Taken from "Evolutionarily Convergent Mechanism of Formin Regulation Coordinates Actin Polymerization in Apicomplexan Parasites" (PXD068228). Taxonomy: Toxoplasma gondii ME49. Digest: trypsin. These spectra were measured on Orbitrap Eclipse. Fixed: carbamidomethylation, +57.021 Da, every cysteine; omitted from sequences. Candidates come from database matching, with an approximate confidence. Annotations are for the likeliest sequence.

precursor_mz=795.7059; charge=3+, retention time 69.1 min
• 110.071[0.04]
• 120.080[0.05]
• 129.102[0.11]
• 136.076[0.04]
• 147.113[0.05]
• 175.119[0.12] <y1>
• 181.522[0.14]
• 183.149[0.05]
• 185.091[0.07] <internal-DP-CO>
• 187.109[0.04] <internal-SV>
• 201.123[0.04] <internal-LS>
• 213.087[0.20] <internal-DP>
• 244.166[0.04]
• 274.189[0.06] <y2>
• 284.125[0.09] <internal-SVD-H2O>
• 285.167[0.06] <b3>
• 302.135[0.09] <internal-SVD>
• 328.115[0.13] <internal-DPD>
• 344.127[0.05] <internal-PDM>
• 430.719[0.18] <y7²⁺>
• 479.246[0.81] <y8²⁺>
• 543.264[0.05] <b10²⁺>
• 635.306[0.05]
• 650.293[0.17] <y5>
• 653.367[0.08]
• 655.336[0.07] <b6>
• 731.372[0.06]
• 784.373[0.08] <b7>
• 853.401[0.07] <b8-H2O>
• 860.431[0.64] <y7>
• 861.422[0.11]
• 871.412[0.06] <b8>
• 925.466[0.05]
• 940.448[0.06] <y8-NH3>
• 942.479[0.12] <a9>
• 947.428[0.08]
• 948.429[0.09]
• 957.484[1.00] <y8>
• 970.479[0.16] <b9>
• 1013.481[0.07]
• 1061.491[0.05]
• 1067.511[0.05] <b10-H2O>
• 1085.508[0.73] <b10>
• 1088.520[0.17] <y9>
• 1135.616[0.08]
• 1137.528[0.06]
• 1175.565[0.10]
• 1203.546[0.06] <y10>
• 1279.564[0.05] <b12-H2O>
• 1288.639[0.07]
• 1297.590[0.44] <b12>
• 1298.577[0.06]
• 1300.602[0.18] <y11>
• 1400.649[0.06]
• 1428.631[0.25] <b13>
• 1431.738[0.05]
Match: AGRPLCESVDPDMPPLSCEVR
Confidence: very strong, 99%
Modifications: only the fixed ones
Monoisotopic mass: 2384.0923 Da
Intensity explained: 80%
Bonds covered: 13 of 20
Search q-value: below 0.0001
Neutral mass: 2384.096 Da
Residues whose order the peaks leave open: A1-R3, P4-C6, P15-L16, S17-E19